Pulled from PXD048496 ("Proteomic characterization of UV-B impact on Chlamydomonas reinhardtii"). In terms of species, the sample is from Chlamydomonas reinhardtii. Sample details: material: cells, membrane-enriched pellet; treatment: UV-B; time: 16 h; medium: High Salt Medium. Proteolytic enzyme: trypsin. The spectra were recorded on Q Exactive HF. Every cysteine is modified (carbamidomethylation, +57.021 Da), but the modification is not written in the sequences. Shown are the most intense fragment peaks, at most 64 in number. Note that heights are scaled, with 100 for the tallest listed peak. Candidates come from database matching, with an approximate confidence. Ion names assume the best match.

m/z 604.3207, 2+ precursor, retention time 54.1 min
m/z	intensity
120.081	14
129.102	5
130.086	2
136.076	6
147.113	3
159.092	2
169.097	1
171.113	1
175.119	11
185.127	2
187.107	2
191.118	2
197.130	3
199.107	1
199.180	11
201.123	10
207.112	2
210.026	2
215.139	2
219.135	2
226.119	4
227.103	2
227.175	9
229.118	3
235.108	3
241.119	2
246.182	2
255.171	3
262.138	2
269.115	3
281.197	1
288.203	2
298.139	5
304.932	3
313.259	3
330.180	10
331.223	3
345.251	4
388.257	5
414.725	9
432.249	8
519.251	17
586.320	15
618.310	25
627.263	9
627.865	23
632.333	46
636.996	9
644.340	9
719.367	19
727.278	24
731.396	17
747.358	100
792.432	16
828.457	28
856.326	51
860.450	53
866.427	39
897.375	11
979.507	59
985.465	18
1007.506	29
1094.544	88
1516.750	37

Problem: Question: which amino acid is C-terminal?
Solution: R = arginine.

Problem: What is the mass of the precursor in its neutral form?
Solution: 1206.627 Da, where the mass equals 2 times (m/z − 1.00728).

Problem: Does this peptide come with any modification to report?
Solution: No.

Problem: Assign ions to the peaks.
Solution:
175.12: y1 +R
519.25: y5
632.33: y6 +L
747.36: y7 +D
860.45: y8 +I
1007.51: y9 +F
1094.54: y10 +S
201.12: b2 +IS
330.18: b3-18
185.13: internal LA
207.11: internal SF-28
229.12: internal ID
235.11: internal SF
120.08: imm F

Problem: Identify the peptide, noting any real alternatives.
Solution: ISFIDLAGSER
ID confidence: secure, 99%

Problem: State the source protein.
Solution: Kinesin-like protein (CHLRE_09g386700v5, A0A2K3DCE9), residues 361 to 371.

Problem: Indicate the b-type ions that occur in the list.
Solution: b2.

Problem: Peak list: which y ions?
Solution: y1, y5, y6, y7, y8, y9 and y10.

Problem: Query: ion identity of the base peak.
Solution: The signal at m/z 747.358 corresponds to y7, namely the last 7 residues (DLAGSER), charge 1+.